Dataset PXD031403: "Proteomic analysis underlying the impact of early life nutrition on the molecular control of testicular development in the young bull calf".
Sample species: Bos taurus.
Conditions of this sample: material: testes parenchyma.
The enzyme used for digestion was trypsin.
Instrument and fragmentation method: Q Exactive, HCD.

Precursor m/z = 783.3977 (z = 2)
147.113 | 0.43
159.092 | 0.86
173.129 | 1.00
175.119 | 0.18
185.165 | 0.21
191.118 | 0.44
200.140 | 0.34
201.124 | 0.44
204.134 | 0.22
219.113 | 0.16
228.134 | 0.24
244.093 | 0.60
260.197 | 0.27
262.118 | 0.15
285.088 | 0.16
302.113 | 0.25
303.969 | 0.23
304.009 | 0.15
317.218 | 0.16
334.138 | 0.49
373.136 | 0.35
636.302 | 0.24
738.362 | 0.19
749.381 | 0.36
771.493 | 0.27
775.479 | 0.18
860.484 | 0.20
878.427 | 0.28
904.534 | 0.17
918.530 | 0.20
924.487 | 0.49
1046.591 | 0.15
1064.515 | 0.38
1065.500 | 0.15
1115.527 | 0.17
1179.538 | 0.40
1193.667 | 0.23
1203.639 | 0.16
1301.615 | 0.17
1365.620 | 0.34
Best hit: DQEFQM[Oxidation]GLLEVIK [99%]
Mods: oxidation on M6
Molecular formula: C69H112N16O23S
Precursor mass error: +0.1 ppm
Bond coverage: 7 of 12
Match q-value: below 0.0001
Source protein: Guanylate binding protein family member 6 (LOC513659, F1N1I1)
Location: 376-388
Precursor neutral mass: 1564.781 Da
Assignments: y1 147.113 | y2 260.197 | y7 771.493 | y8 918.530 | y9 1046.591 | y10 1193.667 | b2 244.093 | b3 373.136